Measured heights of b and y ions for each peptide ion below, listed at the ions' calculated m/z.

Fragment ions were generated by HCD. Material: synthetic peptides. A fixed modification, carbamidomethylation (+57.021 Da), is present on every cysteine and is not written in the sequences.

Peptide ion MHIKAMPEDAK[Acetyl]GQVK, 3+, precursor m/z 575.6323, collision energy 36
147.113 | 27 y1
246.181 | 14 y2
269.107 | 100 b2
382.191 | 30 b3
405.212 | 4 b7^2+
431.261 | 55 y4
507.267 | 22 y9^2+
527.246 | 5 b9^2+
581.323 | 27 b5
601.367 | 30 y5
672.404 | 28 y6
712.363 | 31 b6
787.431 | 55 y7
916.473 | 29 y8
1013.526 | 52 y9
1144.567 | 5 y10
1215.604 | 8 y11

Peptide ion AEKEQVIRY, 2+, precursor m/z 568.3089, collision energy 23
182.081 | 1 y1
201.087 | 10 b2
329.182 | 9 b3
338.182 | 19 y2
451.266 | 13 y3
458.225 | 15 b4
468.269 | 100 y7^2+
477.772 | 46 b8^2+
532.790 | 16 y8^2+
550.335 | 15 y4
586.283 | 7 b5
678.393 | 32 y5
685.352 | 8 b6
798.436 | 11 b7
807.436 | 58 y6
935.531 | 21 y7

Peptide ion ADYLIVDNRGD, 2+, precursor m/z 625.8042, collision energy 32
187.071 | 8 b2
347.167 | 3 y3
350.135 | 98 b3
461.210 | 56 y4
463.219 | 32 b4
576.237 | 34 y5
675.306 | 100 y6
788.390 | 83 y7
901.474 | 21 y8
1064.537 | 3 y9